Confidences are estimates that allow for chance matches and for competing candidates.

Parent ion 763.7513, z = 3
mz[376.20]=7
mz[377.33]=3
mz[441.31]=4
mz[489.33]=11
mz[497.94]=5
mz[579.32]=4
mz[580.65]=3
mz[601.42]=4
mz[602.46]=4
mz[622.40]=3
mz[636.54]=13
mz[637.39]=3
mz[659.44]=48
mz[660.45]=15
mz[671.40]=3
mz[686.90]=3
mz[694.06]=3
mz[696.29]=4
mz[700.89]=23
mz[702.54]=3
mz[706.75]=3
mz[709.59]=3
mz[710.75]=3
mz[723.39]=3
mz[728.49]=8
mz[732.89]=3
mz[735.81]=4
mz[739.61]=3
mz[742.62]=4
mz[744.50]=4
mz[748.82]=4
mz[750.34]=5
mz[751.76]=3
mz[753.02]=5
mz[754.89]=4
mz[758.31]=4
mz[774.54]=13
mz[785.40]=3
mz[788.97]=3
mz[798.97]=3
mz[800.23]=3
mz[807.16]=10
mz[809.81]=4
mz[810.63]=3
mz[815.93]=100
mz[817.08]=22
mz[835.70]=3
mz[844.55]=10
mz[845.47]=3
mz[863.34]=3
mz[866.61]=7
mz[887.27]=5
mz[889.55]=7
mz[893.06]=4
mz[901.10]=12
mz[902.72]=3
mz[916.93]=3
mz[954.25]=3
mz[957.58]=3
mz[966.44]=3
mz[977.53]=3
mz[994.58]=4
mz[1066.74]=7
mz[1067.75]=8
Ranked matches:
#1 [+229.1629]-RGPC[+125.0477]IIYNEDN[+0.9840]GIIK[+229.1629], 99%
Mods: a TMT 6/10/11-plex tag on the N-terminus, N-ethylmaleimide on C4, deamidation on N11 and a TMT 6/10/11-plex tag on K15
Share of listed intensity explained: 59%
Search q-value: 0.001
Protein's organism: Mus musculus
Neutral mass: 2288.232 Da
Fragment assignments:
376.20	y1
377.33	y1 isotope
489.33	y2
579.32	b7 2+
602.46	y3
636.54	b8 2+
659.44	y4
660.45	y4 isotope
700.89	b9 2+
774.54	y5
807.16	b11-H2O 2+
815.93	b11 2+
844.55	b12 2+
889.55	y6
901.10	b13 2+
977.53	b6-NH3
994.58	b6

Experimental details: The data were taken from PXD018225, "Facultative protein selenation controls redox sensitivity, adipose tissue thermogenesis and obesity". Origin (species): Mus musculus. The protease here was trypsin. Fragment spectra were generated by CID and measured on LTQ Orbitrap Velos. Fragments were measured at unit resolution, so match them within 0.5 m/z.